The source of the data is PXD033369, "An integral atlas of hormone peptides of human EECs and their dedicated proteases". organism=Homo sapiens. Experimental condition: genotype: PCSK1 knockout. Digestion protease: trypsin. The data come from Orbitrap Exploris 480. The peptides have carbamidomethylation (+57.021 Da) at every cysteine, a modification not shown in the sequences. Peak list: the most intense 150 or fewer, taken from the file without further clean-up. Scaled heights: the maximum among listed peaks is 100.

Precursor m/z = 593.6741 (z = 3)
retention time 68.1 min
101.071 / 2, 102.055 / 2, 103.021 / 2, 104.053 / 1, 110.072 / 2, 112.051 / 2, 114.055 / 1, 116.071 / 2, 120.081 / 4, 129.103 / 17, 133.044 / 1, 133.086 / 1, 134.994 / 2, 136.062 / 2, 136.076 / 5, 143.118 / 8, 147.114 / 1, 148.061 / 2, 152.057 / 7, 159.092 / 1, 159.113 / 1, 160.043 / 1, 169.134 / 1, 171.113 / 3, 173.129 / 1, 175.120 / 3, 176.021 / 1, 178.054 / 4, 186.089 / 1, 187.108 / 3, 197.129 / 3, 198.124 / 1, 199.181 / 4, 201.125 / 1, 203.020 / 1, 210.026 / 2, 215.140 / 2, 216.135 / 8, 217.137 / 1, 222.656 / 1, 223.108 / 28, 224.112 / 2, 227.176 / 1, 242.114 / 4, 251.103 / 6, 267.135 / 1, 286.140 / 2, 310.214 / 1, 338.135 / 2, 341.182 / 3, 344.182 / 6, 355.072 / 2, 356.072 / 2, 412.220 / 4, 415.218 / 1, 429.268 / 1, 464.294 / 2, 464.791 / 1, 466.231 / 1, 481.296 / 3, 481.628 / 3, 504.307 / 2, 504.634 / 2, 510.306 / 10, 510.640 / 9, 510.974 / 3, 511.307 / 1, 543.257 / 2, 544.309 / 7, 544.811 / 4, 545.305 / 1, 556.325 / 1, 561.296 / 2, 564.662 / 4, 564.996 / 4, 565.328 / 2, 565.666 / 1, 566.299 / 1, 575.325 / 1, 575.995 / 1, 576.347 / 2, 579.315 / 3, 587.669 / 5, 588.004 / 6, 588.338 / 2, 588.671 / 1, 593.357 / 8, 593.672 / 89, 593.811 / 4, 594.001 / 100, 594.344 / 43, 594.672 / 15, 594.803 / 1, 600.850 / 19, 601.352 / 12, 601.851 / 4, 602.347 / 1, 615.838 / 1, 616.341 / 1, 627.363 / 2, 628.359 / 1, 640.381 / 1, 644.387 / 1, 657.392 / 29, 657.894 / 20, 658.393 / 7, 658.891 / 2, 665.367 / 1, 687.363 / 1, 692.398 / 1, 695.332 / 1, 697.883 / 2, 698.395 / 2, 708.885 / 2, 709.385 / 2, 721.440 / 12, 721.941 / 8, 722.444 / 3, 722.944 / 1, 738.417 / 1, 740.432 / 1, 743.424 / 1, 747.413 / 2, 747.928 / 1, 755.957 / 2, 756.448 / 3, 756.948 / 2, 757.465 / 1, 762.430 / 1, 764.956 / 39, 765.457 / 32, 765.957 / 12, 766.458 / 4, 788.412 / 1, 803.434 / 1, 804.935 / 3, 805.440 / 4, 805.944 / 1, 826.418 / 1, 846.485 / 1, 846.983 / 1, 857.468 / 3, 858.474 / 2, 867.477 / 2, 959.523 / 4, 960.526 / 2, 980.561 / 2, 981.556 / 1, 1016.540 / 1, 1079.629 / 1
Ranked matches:
#1 SYSKLLCGLLAERLR [0.99]
PTMs: only the fixed ones; Elemental formula: C78H135N23O22S; Theoretical neutral mass: 1777.9873 Da; Error: +7.4 ppm; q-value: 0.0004; Species: Homo sapiens; Stretches of unproven order: G8-L9, A11-E12, R13-L14
Fragment annotation: imm E (102.055) | imm C(cam) (133.044) | imm Y (136.076) | GL-CO internal (143.118) | GL internal (171.113) | y1 (175.120) | SK-H2O internal (198.124) | LL-CO internal (199.181) | SK internal (216.135) | SK internal 13C (217.137) | y3(2+) (222.656) | a2 (223.108) | a2 13C (224.112) | LL internal (227.176) | b2 (251.103) | b3 (338.135) | y8(2+) (464.294) | y8(2+) 13C (464.791) | b4 (466.231) | y12(3+) (481.296) | y12(3+) 13C (481.628) | y13(3+) (510.306) | y13(3+) 13C (510.640) | y13(3+) 13C2 (510.974) | y13(3+) 13C3 (511.307) | y9(2+) (544.309) | y9(2+) 13C (544.811) | y4-NH3 (556.325) | y14(3+) (564.662) | y14(3+) 13C (564.996) | y14(3+) 13C2 (565.328) | y14(3+) 13C3 (565.666) | b5 (579.315) | precursor-H2O(3+) (587.669) | precursor-H2O(3+) 13C (588.004) | precursor-H2O(3+) 13C2 (588.338) | precursor-H2O(3+) 13C3 (588.671) | precursor(3+) (593.672) | precursor(3+) 13C (594.001) | y10(2+) (600.850) | y10(2+) 13C (601.352) | y10(2+) 13C2 (601.851) | y10(2+) 13C3 (602.347) | y5-NH3 (627.363) | y5 (644.387) | y11(2+) (657.392) | y11(2+) 13C (657.894) | y11(2+) 13C2 (658.393) | y11(2+) 13C3 (658.891) | b6 (692.398) | y12(2+) (721.440) | y12(2+) 13C (721.941) | y12(2+) 13C2 (722.444) | y12(2+) 13C3 (722.944) | y13-H2O(2+) (755.957) | y13-NH3(2+) (756.448) | y13-NH3(2+) 13C (756.948) | y6 (757.465) | y13(2+) (764.956) | y13(2+) 13C (765.457) | y13(2+) 13C2 (765.957) | y13(2+) 13C3 (766.458) | y14(2+) (846.485) | y14(2+) 13C (846.983)